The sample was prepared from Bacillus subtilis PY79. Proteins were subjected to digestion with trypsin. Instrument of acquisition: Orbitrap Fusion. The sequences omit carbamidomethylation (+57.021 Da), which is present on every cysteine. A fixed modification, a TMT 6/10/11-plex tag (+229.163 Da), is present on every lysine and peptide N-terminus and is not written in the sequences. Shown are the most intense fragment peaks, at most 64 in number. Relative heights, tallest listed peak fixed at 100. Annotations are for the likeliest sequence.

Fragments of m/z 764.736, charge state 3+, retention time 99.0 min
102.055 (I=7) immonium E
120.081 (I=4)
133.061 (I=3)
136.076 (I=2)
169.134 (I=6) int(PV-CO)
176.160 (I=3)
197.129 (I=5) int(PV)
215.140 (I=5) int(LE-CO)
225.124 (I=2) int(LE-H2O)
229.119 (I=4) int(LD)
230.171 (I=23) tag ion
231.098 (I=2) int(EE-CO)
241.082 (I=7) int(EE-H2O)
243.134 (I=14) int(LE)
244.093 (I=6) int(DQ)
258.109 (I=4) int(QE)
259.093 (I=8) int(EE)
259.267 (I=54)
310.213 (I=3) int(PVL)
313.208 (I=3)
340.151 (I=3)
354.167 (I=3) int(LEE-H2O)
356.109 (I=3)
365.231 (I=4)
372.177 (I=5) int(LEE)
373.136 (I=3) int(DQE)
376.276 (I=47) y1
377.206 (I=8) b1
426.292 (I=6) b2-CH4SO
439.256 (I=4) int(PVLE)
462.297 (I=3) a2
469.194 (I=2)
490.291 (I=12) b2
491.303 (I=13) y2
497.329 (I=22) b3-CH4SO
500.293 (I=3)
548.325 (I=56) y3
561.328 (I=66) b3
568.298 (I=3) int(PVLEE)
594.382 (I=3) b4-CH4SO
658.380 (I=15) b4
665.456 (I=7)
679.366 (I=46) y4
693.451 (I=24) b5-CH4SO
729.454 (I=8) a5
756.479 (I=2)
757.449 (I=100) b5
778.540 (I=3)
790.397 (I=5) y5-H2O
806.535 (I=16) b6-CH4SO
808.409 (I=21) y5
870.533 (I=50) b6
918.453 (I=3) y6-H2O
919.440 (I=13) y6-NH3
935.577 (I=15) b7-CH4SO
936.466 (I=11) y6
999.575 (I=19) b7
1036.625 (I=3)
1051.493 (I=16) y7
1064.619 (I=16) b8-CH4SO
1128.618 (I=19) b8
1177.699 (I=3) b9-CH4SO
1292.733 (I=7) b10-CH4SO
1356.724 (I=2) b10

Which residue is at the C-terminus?
Lysine [K].

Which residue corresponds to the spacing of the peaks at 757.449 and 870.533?
Here the gap is 113.084, a match for leucine or isoleucine (L/I) with its residue mass of 113.084.

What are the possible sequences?
M(+15.99)IAPVLEELDQEMGDK
Chance of being right: 99%

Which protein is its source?
Thioredoxin (trxA, P14949), residues 34 to 49.